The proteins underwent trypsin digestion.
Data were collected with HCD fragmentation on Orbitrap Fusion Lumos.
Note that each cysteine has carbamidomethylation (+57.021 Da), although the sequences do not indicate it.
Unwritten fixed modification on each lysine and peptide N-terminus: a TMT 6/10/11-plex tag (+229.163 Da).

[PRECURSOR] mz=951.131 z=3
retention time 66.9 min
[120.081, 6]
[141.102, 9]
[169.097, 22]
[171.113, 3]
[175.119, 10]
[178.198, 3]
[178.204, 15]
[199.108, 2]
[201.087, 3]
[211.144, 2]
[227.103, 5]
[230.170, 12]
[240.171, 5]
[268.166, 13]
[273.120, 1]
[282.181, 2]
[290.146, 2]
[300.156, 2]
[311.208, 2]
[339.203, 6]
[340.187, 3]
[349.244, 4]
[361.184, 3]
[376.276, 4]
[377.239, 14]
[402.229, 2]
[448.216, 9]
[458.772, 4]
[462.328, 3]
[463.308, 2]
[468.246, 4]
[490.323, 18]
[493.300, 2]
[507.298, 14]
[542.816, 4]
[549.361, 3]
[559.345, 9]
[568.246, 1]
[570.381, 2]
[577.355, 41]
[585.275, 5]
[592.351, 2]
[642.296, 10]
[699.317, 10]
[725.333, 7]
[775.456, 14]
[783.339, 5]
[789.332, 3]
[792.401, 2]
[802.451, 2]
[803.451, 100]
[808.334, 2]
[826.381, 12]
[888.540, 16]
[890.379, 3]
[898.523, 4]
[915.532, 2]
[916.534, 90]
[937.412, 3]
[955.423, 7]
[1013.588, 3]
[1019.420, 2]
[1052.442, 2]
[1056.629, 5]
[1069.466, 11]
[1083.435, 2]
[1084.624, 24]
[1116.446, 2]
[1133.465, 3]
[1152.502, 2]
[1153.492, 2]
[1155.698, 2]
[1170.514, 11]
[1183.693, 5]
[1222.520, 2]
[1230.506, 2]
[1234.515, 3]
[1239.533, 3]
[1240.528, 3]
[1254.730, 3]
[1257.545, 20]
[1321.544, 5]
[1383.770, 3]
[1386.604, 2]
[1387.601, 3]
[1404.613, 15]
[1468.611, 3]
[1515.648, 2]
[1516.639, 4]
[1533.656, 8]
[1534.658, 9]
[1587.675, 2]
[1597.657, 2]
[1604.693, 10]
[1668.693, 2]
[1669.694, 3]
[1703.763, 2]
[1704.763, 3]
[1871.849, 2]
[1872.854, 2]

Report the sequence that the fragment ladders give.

Taking the precursor at m/z 951.131 with its charge of 3+, we get a neutral mass of 2850.371 Da.

The y ladder begins at 19.018 (water plus a proton) and is read from the C-terminus:
y1 175.119: +156.101 = R
y2 290.146: +115.027 = D
y3 361.184: +71.038 = A
y4 448.216: +87.032 = S
y5 585.275: +137.059 = H
y6 642.296: +57.021 = G
y7 789.332: +147.036 = M(+15.99)
y8 890.379: +101.047 = T
y9 1019.420: +129.041 = E
y10 1133.465: +114.045 = N
y11 1234.515: +101.050 = T
y12 1321.544: +87.029 = S
y13 1468.611: +147.067 = F
y14 1597.657: +129.046 = E
y15 1668.693: +71.036 = A
Gap from the last y ion to MH+: 1182.69 = an unresolved gap

The b series is read from the N-terminus and starts from a proton (1.007):
b1 377.239: +376.232 = F with the terminal +229.16
b2 490.323: +113.084 = L/I
b3 577.355: +87.032 = S
b5 803.451: +226.096 = perhaps E + P (order unknown)
b6 916.534: +113.083 = L/I
b7 1013.588: +97.054 = P
b8 1084.624: +71.036 = A
b9 1183.693: +99.069 = V
b10 1254.730: +71.037 = A
b11 1383.770: +129.040 = E

That gives FLS{226.096}LPAVAEFSTNETM(+15.99)GHSADR; these steps do not settle the rest. Mass does not tell L from I, so L stands for either.

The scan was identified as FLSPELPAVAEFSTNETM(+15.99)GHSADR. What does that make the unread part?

PE accounts for the 226.096 gap (calc. 226.095).
Peptide mass: 2850.370 Da (calculated).

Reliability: 99%
Fragment assignments: immonium F = 120.081, int PA-CO = 141.102, int PA = 169.097, int AV = 171.113, y1 = 175.119, int PE-CO = 199.108, int AE = 201.087, int LP = 211.144, int PE = 227.103, tag ion = 230.170, int PAV = 268.166, y2-NH3 = 273.120, int LPA = 282.181, y2 = 290.146, int VAE = 300.156, int PAVA = 339.203, int PEL = 340.187, a1 = 349.244, y3 = 361.184, b1 = 377.239, y4 = 448.216, a2 = 462.328, int PAVAE = 468.246, b2 = 490.323, a3 = 549.361, b3-H2O = 559.345, y5-NH3 = 568.246, b3 = 577.355, y5 = 585.275, y6 = 642.296, y7-CH4SO = 725.333, a5 = 775.456, y7 = 789.332, b5 = 803.451, y8-CH4SO = 826.381, a6 = 888.540, y8 = 890.379, b6-H2O = 898.523, b6 = 916.534, y9-CH4SO = 955.423, b7 = 1013.588, y9 = 1019.420, a8 = 1056.629, y10-CH4SO = 1069.466, b8 = 1084.624, y10-NH3 = 1116.446, y10 = 1133.465, a9 = 1155.698, y11-CH4SO = 1170.514, b9 = 1183.693, y11 = 1234.515, b10 = 1254.730, y12-CH4SO = 1257.545, y12 = 1321.544, b11 = 1383.770, y13-CH4SO = 1404.613, y13 = 1468.611, y14-CH4SO = 1533.656, y14-CH4SO 13C = 1534.658, y14 = 1597.657, y15-CH4SO = 1604.693, y15 = 1668.693, y15 13C = 1669.694, y16-CH4SO = 1703.763, y16-CH4SO 13C = 1704.763, y18-CH4SO = 1871.849, y18-CH4SO 13C = 1872.854